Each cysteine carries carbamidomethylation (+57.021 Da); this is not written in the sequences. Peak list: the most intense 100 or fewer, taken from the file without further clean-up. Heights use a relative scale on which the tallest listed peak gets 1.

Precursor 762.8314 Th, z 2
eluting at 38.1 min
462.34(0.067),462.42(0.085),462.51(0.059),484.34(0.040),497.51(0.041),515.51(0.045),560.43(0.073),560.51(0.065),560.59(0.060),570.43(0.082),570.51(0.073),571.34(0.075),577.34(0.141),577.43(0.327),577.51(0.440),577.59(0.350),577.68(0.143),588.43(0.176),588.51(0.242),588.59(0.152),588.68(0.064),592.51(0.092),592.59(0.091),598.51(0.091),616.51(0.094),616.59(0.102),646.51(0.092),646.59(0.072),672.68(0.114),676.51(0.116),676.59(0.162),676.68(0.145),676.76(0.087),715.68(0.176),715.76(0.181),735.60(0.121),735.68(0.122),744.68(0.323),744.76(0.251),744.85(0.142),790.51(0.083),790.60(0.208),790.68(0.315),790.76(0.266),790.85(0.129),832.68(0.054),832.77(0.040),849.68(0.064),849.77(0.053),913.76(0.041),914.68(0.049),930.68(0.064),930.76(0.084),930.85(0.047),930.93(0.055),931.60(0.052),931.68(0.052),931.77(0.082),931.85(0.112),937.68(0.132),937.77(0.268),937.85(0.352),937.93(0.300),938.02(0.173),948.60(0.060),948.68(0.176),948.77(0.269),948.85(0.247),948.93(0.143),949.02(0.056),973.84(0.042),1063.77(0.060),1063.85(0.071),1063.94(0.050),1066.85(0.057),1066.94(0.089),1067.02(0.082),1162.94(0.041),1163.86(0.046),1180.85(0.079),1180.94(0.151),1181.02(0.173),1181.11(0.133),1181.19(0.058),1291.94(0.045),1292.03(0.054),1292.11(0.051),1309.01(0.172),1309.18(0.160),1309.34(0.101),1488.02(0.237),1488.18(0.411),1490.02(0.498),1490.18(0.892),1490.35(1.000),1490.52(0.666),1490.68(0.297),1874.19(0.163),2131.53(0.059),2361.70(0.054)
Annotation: {"462.42": "y4", "577.51": "y5", "676.59": "y6", "790.68": "y7", "937.85": "y8", "1066.94": "y9", "1180.94": "y10", "1309.01": "y11", "588.51": "b5", "735.68": "b6", "849.68": "b7", "948.77": "b8", "1063.85": "b9", "1162.94": "y10-H2O", "1163.86": "y10-NH3", "570.43": "b5-H2O", "832.68": "b7-NH3", "930.76": "b8-H2O", "931.77": "b8-NH3"}
Proposed peptide: DTQNEFNVDNNSK [90%]
Modified residues: none; Error: -0.4 ppm; Matched intensity: 19%; Bonds covered: 8 of 12; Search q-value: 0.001; Order not fixed by the main ion series: D1-T2, N10-K13

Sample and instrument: Species listed for the study: Mycoplasmoides genitalium G37 and Mycoplasma mycoides subsp. capri str. GM12. Recorded for this sample: strain: JCVI-Syn3A; material: membrane-enriched cell fraction; genotype: synthetic minimal genome; medium: SP4 medium with 3 mg/mL maltose; time: stationary phase; extract: trypsin/Lys-C digest, C18 cleanup. Protease for the digest: trypsin. Measurements were performed with LTQ Orbitrap Velos Pro as the instrument. Fragment tolerance: 0.5 m/z.